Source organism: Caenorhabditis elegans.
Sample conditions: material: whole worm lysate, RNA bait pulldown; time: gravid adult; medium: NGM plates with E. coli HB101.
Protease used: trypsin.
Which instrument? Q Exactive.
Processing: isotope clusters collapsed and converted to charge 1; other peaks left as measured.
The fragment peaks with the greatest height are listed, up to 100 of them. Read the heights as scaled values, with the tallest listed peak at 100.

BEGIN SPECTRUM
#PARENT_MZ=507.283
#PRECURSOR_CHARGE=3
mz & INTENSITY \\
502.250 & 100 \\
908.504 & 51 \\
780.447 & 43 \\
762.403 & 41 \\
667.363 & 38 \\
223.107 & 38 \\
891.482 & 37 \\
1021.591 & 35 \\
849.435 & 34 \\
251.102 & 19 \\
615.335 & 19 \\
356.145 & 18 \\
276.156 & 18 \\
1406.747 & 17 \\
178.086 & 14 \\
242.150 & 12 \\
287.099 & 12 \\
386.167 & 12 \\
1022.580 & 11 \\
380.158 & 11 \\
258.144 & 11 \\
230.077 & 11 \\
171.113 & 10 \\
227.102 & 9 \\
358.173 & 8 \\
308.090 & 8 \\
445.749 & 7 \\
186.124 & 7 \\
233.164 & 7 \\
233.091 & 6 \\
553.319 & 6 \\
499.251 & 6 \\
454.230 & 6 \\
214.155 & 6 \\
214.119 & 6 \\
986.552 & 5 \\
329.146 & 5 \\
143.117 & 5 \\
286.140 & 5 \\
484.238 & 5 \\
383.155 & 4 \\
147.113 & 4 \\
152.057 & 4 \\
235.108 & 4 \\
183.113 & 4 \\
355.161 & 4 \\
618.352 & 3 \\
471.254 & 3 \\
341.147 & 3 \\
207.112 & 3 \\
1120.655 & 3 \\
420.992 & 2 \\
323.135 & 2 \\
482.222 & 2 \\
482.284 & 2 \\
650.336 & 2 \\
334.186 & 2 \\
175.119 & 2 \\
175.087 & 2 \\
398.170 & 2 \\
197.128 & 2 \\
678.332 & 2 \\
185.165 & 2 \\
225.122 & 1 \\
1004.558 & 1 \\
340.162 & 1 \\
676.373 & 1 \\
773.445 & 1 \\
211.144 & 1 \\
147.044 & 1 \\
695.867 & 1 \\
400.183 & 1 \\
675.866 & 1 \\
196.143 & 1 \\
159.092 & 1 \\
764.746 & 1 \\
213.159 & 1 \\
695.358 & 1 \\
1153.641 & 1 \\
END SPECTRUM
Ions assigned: 175.119 [y1] | 482.284 [y3] | 553.319 [y4] | 667.363 [y5] | 334.186 [y5(2+)] | 780.447 [y6] | 908.504 [y7] | 1021.591 [y8] | 1120.655 [y9] | 1406.747 [y12] | 171.113 [b2] | 286.140 [b3] | 400.183 [b4] | 499.251 [b5] | 650.336 [y5-17] | 891.482 [y7-17] | 1004.558 [y8-17] | 383.155 [b4-17] | 482.222 [b5-17] | 143.117 [a2] | 258.144 [a3] | 471.254 [a5] | 287.099 [GDN internal] | 329.146 [DNV internal] | 386.167 [GDNV internal]
Candidate: LGDNVIQINAH[+57.0215]LR (prob. 75%) or another sequence or form (prob. 25%)